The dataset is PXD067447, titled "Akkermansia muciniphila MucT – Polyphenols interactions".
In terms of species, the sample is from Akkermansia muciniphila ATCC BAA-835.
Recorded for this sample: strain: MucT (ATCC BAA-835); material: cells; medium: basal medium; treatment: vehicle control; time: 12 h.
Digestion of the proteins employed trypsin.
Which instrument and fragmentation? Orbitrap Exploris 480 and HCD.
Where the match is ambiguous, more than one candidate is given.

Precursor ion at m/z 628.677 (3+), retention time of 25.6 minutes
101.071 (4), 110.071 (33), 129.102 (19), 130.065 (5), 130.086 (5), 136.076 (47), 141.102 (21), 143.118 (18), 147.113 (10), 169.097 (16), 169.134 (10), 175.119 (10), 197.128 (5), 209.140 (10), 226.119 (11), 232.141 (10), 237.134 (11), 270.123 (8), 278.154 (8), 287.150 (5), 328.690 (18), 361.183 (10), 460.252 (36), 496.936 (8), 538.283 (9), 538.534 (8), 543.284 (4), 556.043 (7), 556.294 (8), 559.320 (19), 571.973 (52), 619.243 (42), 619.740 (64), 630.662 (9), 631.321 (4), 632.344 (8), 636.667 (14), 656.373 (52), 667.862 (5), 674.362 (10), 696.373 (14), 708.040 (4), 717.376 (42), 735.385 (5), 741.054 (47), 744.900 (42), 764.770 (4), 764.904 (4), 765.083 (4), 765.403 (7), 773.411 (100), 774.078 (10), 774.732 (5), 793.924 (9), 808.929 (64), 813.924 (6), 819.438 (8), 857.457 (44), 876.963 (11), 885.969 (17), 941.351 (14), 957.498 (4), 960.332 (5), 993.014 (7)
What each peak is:
y1+ 175.12
y11++ 632.34
y12++ 667.86
y13++ 696.37
y14++ 744.90
y15++ 773.41
y16++ 808.93
y17++ 857.46
y17+++ 571.97
y15-NH3++ 764.90
b9-H2O+ 674.36
a2+ 143.12
int. PAG 226.12
Imm-Y 136.08
y15-NH3++ isotope 765.40
Match: GLPAGPGAATGRIYLNAER (almost certain)
Elemental formula: C82H134N26O25
Calculated monoisotopic mass: 1883.0013 Da
Matched intensity: 39%
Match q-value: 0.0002
Protein match: Pyruvate, phosphate dikinase (Amuc_1974, B2UNS1)
Protein positions: 419-437
Species: Akkermansia muciniphila
Precursor neutral mass: 1883.009 Da
Order not shown by the fragments: G1-L2, A9-E18
Probable co-eluting peptide: HVDGKELHIRLSSNPSHLEAVYPVVEGR (5+), giving y2+ 232.14, b2+ 237.13, y3+ 361.18, y4+ 460.25, y5+ 559.32, y6+ 656.37, y7+ 819.44